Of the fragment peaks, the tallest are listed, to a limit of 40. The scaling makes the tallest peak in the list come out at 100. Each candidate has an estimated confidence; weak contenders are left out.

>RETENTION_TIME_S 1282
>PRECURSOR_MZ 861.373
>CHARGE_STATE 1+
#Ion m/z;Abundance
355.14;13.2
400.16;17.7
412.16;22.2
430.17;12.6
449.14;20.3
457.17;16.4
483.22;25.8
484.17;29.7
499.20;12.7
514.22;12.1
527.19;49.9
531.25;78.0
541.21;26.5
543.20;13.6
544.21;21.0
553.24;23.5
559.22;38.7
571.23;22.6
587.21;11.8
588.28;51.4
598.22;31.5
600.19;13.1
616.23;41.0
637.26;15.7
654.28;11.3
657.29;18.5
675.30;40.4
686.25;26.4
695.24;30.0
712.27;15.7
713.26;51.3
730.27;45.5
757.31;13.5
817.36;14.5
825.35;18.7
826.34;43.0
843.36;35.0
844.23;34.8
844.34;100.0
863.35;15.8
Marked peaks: int PMGN (400.16) | y_5-NH3+ (514.22) | y_5+ (531.25) | b_6-H2O+ (541.21) | b_6+ (559.22) | y_6+ (588.28) | b_7-H2O+ (598.22) | b_7+ (616.23) | y_7-H2O+ (657.29) | y_7+ (675.30) | b_8-H2O+ (712.27) | b_8-NH3+ (713.26) | b_8+ (730.27) | precursor-H2O+ (843.36) | precursor-NH3+ (844.34)
Match: GESGPMGNI, probability 99%
PTMs: none
Molecular formula: C34H56N10O14S
Explained intensity: 53%
Cleavages seen: 6 of 8
Observed mass: 860.366 Da
Residues whose order the peaks leave open: G1-E2, P5-M6

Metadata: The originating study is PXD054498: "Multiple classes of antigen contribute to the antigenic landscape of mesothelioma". The sample was taken from Homo sapiens. Sample conditions: material: pleural effusion cells; clinical group: epithelioid malignant pleural mesothelioma; extract: HLA class I peptides (W6/32 immunoprecipitation). There was no protease digestion in this experiment. The instrument used was Bruker Daltonics timsTOF series.